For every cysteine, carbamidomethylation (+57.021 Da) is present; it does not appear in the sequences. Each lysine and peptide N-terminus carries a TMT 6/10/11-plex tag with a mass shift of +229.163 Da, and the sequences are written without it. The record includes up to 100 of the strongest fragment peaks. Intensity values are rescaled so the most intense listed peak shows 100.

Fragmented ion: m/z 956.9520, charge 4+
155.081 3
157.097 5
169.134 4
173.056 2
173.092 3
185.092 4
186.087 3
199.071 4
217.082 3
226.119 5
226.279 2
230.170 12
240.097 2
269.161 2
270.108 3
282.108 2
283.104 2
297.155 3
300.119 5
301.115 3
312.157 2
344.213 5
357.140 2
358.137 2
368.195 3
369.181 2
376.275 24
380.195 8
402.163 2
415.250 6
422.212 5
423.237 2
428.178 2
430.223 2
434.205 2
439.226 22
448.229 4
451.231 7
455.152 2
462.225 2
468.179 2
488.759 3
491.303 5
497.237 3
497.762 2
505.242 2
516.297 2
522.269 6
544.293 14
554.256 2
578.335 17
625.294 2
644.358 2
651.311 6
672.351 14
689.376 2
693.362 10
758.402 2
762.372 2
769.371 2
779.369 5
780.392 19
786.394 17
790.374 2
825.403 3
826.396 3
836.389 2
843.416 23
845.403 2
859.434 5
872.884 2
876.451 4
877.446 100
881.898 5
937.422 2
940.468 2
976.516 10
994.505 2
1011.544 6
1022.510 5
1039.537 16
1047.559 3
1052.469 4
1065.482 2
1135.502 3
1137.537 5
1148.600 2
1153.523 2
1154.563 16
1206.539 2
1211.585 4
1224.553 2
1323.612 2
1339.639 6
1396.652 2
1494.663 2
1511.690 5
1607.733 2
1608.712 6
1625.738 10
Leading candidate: NAEQNGPVDGQGDNPGPQAAEQGTDTAVPSDSDK
Confidence in the match: 0.99
Modified residues: only the fixed ones; Calculated mass: 3823.7775 Da; Share of listed intensity explained: 83%; Bonds covered: 22 of 33; Organism: Homo sapiens; Residues the ladder does not order: G12-D13, P15-D25
Fragment matches: 376.275 (y1), 491.303 (y2), 578.335 (y3), 693.362 (y4), 780.392 (y5), 877.446 (y6), 439.226 (y6 2+), 976.516 (y7), 488.759 (y7 2+), 1047.559 (y8), 1148.600 (y9), 344.213 (b1), 415.250 (b2), 544.293 (b3), 672.351 (b4), 786.394 (b5), 843.416 (b6), 940.468 (b7), 1039.537 (b8), 1154.563 (b9), 1211.585 (b10), 1339.639 (b11), 1511.690 (b13), 1625.738 (b14), 859.434 (y6-H2O), 430.223 (y6-H2O 2+), 769.371 (b5-NH3), 825.403 (b6-H2O), 826.396 (b6-NH3), 1022.510 (b8-NH3), 1137.537 (b9-NH3), 1494.663 (b13-NH3), 1607.733 (b14-H2O), 1608.712 (b14-NH3), 516.297 (a3), 644.358 (a4), 758.402 (a5), 1011.544 (a8), 155.081 (internal GP), 157.097 (internal PS-CO), 173.056 (internal DG), 173.092 (internal TA), 185.092 (internal PS), 186.087 (internal GQ), 199.071 (internal TD-H2O), 217.082 (internal TD), 226.119 (internal PQ), 282.108 (internal PSD-H2O), 297.155 (internal PQA), 300.119 (internal PSD), 301.115 (internal DGQ), 312.157 (internal PVD), 358.137 (internal DGQG), 368.195 (internal NGPV), 380.195 (internal PGPQ), 402.163 (internal QGTD), 451.231 (internal PGPQA), 497.237 (internal PVDGQ), 522.269 (internal PGPQAA), 554.256 (internal PVDGQG), 625.294 (internal PQAAEQ), 230.170 (whole tag)

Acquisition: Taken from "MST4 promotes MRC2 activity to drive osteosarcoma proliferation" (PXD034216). The sample originates from Homo sapiens. Sample conditions: strain: SaOS-2; material: osteosarcoma cells; tmt mix: MST4 overexpression and empty vector control, three replicates each. Digestion protease: trypsin. The instrument in this experiment was Orbitrap Fusion; ions were fragmented by HCD.